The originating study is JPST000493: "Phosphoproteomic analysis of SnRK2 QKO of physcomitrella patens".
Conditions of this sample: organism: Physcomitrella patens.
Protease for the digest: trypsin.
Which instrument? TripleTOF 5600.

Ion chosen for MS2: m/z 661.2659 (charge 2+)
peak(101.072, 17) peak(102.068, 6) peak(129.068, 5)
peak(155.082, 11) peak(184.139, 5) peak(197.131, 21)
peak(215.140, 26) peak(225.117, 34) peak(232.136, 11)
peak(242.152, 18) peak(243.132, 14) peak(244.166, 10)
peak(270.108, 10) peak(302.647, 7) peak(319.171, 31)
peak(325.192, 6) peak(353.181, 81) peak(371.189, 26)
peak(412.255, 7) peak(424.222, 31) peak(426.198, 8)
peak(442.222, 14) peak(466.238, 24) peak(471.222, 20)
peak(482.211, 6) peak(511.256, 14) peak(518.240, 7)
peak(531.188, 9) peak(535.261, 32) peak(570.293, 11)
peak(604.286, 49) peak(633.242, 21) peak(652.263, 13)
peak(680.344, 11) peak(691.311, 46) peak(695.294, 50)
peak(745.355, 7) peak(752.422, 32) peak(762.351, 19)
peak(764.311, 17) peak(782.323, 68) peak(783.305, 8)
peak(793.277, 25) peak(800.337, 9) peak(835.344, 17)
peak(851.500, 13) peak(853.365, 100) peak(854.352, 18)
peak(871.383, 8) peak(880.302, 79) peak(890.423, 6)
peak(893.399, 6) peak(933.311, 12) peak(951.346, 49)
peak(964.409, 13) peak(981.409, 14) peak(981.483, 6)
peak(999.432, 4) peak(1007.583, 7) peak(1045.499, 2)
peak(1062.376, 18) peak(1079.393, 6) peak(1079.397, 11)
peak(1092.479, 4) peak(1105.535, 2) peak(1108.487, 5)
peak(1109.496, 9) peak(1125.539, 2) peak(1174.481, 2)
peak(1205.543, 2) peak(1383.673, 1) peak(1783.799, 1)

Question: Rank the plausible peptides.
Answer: ELQASC(cam)S(ph)FSGR
Confidence: 99%

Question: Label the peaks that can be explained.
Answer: 215.140 = a2, 232.136 = y2, 243.132 = b2, 319.171 = y3, 353.181 = b3-H2O, 371.189 = b3, 424.222 = b4-H2O, 442.222 = b4, 466.238 = y4, 511.256 = b5-H2O, 531.188 = y9-H2O++, 535.261 = y5-H3PO4, 633.242 = y5, 652.263 = precursor-H2O++, 695.294 = y6-H3PO4, 782.323 = y7-H3PO4, 793.277 = y6, 853.365 = y8-H3PO4, 880.302 = y7, 933.311 = y8-H2O, 951.346 = y8, 981.409 = y9-H3PO4, 1062.376 = y9-NH3, 1079.397 = y9, 1174.481 = y10-H2O

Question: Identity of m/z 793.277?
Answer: The ion observed at m/z 793.277 is y6. It represents the last 6 residues (CSFSGR), charge 1+.

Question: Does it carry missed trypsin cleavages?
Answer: None were missed.

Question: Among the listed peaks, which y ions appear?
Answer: y2, y3, y4, y5, y6, y7, y8 and y9.

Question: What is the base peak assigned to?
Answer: m/z 853.365 is assigned as y8-H3PO4, that is, the last 8 residues (ASCSFSGR), charge 1+ after loss of phosphoric acid.